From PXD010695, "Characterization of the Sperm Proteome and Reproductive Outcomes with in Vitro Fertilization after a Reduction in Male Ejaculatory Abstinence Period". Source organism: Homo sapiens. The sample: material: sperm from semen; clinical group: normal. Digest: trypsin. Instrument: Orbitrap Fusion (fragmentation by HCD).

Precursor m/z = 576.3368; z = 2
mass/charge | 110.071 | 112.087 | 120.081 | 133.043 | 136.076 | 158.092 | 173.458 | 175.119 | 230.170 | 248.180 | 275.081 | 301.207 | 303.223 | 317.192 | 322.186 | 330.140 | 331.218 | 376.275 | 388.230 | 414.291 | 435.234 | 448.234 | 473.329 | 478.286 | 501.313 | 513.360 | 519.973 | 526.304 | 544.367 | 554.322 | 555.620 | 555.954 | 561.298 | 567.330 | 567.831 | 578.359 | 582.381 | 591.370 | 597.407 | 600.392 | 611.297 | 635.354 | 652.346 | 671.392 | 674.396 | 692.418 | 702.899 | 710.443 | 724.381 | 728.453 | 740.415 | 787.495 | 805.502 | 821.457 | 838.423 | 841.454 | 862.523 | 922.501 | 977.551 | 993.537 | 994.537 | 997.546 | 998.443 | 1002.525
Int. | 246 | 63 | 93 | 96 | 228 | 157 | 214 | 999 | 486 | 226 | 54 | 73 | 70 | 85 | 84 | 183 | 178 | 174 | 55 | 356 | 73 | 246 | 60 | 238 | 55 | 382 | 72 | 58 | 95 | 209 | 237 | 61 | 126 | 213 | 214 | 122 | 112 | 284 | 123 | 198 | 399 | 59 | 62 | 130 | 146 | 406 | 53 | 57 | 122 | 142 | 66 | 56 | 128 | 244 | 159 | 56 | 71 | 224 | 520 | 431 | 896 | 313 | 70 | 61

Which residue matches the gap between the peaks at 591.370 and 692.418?
A residue mass of 101.048, that of threonine (T), matches the observed gap of 101.048.

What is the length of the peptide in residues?
8 residues long.

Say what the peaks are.
175.119  y(1)
977.551  b(7)
230.170  cleaved tag
692.418  b(4)
591.370  b(3)
821.457  y(7)
478.286  b(2)
567.831  prec-H2O++ isotope
567.330  prec-H2O++
330.140  y(3)-NH3
331.218  b(1)
158.092  y(1)-NH3
805.502  b(5)
561.298  y(5)
120.081  imm F
862.523  b(6)
303.223  a(1)
112.087  imm R-NH3
787.495  b(5)-H2O

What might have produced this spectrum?
(+229.16)-TFITIGDR (0.99)